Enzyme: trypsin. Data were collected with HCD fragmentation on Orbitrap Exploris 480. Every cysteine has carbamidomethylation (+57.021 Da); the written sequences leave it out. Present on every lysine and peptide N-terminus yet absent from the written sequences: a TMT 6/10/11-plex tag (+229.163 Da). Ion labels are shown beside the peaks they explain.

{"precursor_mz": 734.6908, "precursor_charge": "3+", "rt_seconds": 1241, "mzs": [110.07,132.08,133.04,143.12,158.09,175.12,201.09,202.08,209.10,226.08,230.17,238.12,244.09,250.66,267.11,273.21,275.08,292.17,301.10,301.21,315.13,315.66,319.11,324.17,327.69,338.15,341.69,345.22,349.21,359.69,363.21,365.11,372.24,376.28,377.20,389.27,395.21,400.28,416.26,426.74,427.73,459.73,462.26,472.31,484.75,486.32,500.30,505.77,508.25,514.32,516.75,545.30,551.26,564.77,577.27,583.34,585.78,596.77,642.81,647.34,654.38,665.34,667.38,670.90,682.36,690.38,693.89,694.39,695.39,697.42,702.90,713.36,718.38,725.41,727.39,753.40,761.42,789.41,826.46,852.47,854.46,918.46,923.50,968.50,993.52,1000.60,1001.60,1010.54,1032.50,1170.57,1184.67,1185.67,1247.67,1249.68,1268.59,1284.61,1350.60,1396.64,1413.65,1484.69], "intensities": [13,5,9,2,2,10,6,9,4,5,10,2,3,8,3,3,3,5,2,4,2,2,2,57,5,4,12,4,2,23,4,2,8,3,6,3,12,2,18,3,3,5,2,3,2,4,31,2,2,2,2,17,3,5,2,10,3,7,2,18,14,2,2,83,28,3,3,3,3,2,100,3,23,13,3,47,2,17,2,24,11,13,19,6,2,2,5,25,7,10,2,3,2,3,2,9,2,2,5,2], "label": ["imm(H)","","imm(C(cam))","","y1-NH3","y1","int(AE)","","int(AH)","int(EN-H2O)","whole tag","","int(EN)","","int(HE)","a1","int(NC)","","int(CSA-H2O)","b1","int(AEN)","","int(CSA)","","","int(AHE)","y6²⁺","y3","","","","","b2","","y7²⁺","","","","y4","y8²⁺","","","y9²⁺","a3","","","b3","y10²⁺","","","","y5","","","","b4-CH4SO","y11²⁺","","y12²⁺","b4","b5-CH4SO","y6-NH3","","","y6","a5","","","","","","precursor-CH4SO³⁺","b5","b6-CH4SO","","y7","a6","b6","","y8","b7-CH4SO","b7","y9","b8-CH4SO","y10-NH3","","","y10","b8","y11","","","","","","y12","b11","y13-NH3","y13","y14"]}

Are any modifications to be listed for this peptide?
Yes, this peptide carries oxidation on M4.

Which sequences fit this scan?
AAQM[+15.9949]AAENCSAVAHEAGLR
How sure: 0.99